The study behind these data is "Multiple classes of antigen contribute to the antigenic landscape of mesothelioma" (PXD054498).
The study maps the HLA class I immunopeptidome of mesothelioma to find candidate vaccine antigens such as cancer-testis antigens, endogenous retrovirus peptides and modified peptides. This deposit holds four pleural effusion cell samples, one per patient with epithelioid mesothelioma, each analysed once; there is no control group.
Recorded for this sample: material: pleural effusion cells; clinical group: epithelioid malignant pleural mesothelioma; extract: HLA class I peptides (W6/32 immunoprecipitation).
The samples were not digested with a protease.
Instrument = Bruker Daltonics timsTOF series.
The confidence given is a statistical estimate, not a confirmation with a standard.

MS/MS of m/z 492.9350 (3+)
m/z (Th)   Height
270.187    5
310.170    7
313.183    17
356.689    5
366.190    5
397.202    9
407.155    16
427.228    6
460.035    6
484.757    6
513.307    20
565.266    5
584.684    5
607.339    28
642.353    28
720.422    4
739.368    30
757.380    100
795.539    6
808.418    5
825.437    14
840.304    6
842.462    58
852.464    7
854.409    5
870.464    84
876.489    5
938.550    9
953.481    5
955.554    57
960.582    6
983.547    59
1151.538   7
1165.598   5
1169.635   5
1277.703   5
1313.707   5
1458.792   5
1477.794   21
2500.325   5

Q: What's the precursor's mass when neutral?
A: It is 1475.783 Da, since (m/z − 1.00728) × 3 gives that value.

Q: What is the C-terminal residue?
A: Tyrosine, symbol Y.

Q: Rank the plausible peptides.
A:
- RLKDEDLLPSKY	99%

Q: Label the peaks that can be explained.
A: 310.170 -> y2 +KY, 397.202 -> y3 +S, 607.339 -> y5 +LP, 720.422 -> y6 +L, 270.187 -> b2 +RL, 513.307 -> b4 +KD, 642.353 -> b5 +E, 757.380 -> b6 +D, 870.464 -> b7 +L, 983.547 -> b8 +L, 739.368 -> b6-H2O, 852.464 -> b7-H2O, 427.228 -> b7-NH3^2, 1277.703 -> b11-H2O, 842.462 -> a7, 955.554 -> a8, 313.183 -> internal-PSK

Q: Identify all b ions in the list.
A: b2, b4, b5, b6, b7 and b8.

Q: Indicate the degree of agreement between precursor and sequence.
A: The computed m/z is 492.9401; the error is therefore -10.3 ppm.